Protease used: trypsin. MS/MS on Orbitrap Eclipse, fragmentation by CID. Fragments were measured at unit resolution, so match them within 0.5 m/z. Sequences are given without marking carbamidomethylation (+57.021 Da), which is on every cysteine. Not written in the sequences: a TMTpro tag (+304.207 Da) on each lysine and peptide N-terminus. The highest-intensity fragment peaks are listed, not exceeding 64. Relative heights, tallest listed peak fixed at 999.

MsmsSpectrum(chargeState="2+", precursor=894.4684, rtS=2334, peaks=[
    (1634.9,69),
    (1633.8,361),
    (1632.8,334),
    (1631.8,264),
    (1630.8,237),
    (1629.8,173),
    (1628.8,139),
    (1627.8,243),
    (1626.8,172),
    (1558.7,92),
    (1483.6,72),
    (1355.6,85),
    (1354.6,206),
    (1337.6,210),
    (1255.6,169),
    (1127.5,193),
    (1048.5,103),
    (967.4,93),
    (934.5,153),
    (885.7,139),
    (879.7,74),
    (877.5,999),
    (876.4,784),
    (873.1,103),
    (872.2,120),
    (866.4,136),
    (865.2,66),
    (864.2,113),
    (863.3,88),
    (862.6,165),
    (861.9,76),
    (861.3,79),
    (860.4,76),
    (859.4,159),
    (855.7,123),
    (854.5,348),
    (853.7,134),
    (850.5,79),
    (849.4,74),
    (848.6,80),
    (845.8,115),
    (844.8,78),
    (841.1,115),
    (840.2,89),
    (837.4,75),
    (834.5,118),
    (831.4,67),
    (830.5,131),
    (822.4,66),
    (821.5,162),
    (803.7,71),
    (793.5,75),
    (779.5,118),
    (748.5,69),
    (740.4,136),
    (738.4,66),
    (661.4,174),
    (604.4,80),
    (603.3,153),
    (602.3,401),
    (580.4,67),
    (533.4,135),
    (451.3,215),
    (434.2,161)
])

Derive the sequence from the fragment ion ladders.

The precursor, m/z 894.4684 with charge state 2+, has neutral mass 1786.922 Da.

Reading from the C-terminal end, the y series starts at water plus a proton (19.018):
y1 451.3: +432.3 = K(+304.21)
y2 580.4: +129.1 = E
y3 740.4: +160.0 = C(+57.02)
y4 854.5: +114.1 = N
y5 967.4: +112.9 = L/I
y6 1127.5: +160.1 = C(+57.02)
y7 1255.6: +128.1 = Q
y8 1354.6: +99.0 = V
Mass difference, last y ion to MH+: 433.3 = E with the terminal +304.21

b series, reading in from the N-terminus, initial value a proton (1.007):
b1 434.2: +433.2 = E with the terminal +304.21
b2 533.4: +99.2 = V
b3 661.4: +128.0 = Q
b4 821.5: +160.1 = C(+57.02)
b5 934.5: +113.0 = L/I
b6 1048.5: +114.0 = N
b8 1337.6: +289.1 = a gap (could be C(+57.02) + E, in either order)
The last b ion falls 432.3 short of MH+ minus water, which corresponds to K(+304.21)

It matches EVQCINCEK, which is 1786.920 Da by calculation. Telling L from I takes more than these masses.

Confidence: firm, 99%
Ion assignments:
- 434.2: b1
- 451.3: y1
- 533.4: b2
- 580.4: y2
- 661.4: b3
- 740.4: y3
- 793.5: a4
- 821.5: b4
- 822.4: b4 M+1
- 837.4: y4-NH3
- 854.5: y4
- 855.7: y4 M+1
- 885.7: precursor-H2O(2+)
- 934.5: b5
- 967.4: y5
- 1048.5: b6
- 1127.5: y6
- 1255.6: y7
- 1337.6: b8
- 1354.6: y8
- 1355.6: y8 M+1